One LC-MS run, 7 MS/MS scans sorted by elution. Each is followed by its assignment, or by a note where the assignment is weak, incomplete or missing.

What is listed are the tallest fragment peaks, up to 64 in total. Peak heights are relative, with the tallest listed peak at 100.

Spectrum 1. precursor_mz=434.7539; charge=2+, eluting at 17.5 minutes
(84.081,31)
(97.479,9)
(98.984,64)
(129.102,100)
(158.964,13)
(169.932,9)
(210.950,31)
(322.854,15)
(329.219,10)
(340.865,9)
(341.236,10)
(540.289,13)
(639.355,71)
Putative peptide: TKVEHVR 0.90
Bond coverage: 2 of 6
Peak annotations:
ion	m/z
y4	540.289
y5	639.355
b3	329.219
immonium K-NH3	84.081

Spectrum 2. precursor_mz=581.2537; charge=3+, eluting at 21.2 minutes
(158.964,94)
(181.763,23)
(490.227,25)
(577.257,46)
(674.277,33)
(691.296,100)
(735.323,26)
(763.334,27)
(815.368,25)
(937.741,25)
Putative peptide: STSKDSEASSANSDEAR 0.90
Bond coverage: 4 of 16
Peak annotations:
ion	m/z
y4	490.227
y5	577.257
y6	691.296
b7	735.323
y6-NH3	674.277

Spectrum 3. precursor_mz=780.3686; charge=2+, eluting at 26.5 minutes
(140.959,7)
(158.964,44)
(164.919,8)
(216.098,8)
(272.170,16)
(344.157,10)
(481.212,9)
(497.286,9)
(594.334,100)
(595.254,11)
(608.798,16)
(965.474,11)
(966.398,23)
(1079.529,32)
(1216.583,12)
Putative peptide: SQQHNDQQPPQPR 0.99
Bond coverage: 7 of 12
Peak annotations:
ion	m/z
y2	272.170
y4	497.286
y5	594.334
y8	965.474
y9	1079.529
y10	1216.583
y10^2+	608.798
b2	216.098
b3	344.157
b4	481.212
b5	595.254
b8	966.398

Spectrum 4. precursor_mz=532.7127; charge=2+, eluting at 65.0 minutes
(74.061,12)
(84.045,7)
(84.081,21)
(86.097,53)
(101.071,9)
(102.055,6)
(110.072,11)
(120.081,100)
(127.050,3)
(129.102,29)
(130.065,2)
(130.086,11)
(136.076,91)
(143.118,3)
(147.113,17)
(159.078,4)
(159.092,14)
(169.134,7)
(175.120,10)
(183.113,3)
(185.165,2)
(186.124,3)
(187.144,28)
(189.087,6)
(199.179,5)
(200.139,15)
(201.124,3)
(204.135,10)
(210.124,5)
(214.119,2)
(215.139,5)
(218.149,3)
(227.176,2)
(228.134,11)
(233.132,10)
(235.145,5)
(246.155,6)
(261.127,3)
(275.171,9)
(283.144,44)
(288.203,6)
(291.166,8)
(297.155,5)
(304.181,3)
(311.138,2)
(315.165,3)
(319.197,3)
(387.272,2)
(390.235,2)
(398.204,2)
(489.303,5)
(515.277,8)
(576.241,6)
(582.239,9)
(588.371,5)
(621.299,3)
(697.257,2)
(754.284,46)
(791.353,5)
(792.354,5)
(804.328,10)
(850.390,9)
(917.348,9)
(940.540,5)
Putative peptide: FYGDNC[Methylthio]TAK 0.99
Bond coverage: 7 of 8
Peak annotations:
ion	m/z
y1	147.113
y2	218.149
y3	319.197
y5	582.239
y6	697.257
y7	754.284
y8	917.348
b2	311.138
y1-H2O	129.102
y1-NH3	130.086
y2-H2O	200.139
y2-NH3	201.124
a2	283.144
immonium T	74.061
immonium K-NH3	84.081
immonium F	120.081
immonium Y	136.076

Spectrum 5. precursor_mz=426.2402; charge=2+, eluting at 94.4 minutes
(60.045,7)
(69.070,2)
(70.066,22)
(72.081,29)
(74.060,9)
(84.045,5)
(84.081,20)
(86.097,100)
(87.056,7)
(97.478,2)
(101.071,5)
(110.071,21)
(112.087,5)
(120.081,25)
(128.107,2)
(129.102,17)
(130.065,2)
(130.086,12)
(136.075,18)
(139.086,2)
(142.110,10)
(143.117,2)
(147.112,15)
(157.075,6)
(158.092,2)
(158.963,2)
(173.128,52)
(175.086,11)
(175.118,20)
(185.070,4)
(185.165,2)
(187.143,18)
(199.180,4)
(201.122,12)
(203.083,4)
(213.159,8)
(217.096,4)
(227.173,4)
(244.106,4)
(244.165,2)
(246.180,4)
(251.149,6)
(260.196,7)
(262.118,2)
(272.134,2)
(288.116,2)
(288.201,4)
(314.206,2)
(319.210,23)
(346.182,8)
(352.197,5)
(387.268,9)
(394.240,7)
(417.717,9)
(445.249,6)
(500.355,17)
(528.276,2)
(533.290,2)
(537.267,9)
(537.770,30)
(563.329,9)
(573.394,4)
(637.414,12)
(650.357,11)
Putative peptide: M[Oxidation]MSLLIK 0.55; alternatively MM[Oxidation]SLLIK 0.40
The peaks do not settle the modification site.
Peak annotations (first sequence):
ion	m/z
y1	147.112
y2	260.196
y5	573.394
y1-H2O	129.102
y1-NH3	130.086
parent-CH4SO^2+	394.240
immonium S	60.045
immonium K-NH3	84.081
immonium L/I	86.097

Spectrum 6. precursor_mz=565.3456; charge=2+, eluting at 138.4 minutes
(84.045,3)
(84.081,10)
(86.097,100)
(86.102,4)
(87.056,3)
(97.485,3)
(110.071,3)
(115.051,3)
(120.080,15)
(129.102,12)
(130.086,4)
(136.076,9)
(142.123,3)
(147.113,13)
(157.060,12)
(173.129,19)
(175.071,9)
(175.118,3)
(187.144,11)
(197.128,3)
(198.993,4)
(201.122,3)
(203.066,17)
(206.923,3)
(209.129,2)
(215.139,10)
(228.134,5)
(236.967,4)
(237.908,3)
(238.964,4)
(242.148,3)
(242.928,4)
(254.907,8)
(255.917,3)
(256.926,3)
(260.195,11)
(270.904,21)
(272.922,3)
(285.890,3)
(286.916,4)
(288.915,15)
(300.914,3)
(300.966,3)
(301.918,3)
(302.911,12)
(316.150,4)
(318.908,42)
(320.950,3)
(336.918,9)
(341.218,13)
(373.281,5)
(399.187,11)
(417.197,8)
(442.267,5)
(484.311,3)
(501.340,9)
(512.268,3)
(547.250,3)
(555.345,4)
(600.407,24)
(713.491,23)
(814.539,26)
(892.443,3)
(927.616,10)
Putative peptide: SDLTLVQILK 0.99
Bond coverage: 8 of 9
Peak annotations:
ion	m/z
y1	147.113
y2	260.195
y3	373.281
y4	501.340
y5	600.407
y6	713.491
y7	814.539
y8	927.616
b2	203.066
b3	316.150
b4	417.197
y1-H2O	129.102
y1-NH3	130.086
y4-NH3	484.311
b4-H2O	399.187
b5-H2O	512.268
a2	175.071
int(LT-CO)	187.144
int(LT-H2O)	197.128
int(LT)	215.139
int(VQ)	228.134
int(QI)	242.148
int(LVQ)	341.218
int(TLVQ)	442.267
immonium Q-NH3	84.045
immonium K-NH3	84.081
immonium L/I	86.097

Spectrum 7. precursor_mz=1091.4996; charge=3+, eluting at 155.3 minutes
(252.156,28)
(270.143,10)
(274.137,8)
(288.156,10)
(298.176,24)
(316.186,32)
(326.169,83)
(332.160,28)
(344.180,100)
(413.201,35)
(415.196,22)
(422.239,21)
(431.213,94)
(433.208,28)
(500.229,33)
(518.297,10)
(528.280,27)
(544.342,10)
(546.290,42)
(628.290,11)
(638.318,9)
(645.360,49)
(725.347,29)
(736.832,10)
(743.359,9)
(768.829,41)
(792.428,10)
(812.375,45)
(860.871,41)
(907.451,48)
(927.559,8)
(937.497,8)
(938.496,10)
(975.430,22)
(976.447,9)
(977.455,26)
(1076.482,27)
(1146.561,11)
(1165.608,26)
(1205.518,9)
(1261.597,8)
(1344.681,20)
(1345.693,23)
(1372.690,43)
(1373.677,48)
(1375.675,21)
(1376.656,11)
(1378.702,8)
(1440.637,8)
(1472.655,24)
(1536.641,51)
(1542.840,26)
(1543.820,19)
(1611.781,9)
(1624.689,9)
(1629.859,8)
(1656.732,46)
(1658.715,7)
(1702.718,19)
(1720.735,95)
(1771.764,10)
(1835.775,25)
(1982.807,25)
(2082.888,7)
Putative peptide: [Acetyl]-TSLSSQPAYTLVFDPSPSM[Oxidation]ETYSSTDFQK 0.99
Bond coverage: 15 of 28
Peak annotations:
ion	m/z
y3	422.239
y5	638.318
y6	725.347
y7	812.375
y8	975.430
y9	1076.482
y10	1205.518
y13	1536.641
y13^2+	768.829
y15	1720.735
y15^2+	860.871
y16	1835.775
y17	1982.807
b3	344.180
b4	431.213
b7	743.359
b9	977.455
y13-CH4SO	1472.655
y13-CH4SO^2+	736.832
y15-CH4SO	1656.732
y15-H2O	1702.718
y16-CH4SO	1771.764
b3-H2O	326.169
b4-H2O	413.201
b5-H2O	500.229
b6-H2O	628.290
a3	316.186
int(SLS-H2O)	270.143
int(SLS)	288.156
int(PAY)	332.160
int(PAYT)	433.208
int(PAYTL)	546.290
int(PAYTLV)	645.360

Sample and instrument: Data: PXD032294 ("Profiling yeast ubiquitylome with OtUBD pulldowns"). Sample source (organism): Saccharomyces cerevisiae. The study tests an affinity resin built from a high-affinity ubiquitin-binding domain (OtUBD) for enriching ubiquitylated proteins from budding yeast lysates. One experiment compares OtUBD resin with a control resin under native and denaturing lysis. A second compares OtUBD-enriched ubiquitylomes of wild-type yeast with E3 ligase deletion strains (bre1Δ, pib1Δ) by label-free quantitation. The sample: material: whole cell lysate, affinity pulldown eluate; medium: YPD; time: mid-exponential phase. Digestion enzyme: trypsin. Spectrometer: Q Exactive.